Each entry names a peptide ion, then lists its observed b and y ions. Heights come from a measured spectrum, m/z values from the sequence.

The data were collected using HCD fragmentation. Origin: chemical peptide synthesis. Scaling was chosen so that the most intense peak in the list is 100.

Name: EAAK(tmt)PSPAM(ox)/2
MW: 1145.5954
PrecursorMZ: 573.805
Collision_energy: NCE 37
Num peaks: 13
166.05 73 y1
201.09 7 b2
237.09 26 y2
334.14 100 y3
363.72 6 b5++
407.24 4 b6++
421.18 9 y4
491.28 4 b8++
518.23 19 y5
629.38 98 b4
726.43 7 b5
813.47 29 b6
981.56 8 b8

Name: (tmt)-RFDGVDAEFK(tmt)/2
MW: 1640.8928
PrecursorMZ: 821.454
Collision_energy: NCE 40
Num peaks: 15
376.28 65 y1
386.27 32 b1
523.34 32 y2
533.34 13 b2
648.37 100 b3
652.39 12 y3
705.39 12 b4
723.42 48 y4
804.46 12 b5
838.45 8 y5
919.48 86 b6
937.52 6 y6
994.54 33 y7
1119.56 16 b8
1256.64 7 y9

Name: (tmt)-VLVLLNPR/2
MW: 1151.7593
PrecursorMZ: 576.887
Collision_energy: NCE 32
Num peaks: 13
175.12 21 y1
272.17 23 y2
329.24 67 b1
386.21 6 y3
442.32 40 b2
499.30 14 y4
541.39 51 b3
612.38 29 y5
654.48 60 b4
711.45 40 y6
767.56 53 b5
824.54 100 y7
881.60 69 b6

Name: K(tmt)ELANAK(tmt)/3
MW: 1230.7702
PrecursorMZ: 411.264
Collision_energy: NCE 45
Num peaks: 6
376.28 55 y1
447.31 29 y2
487.31 100 b2
561.36 13 y3
600.39 11 b3
632.39 5 y4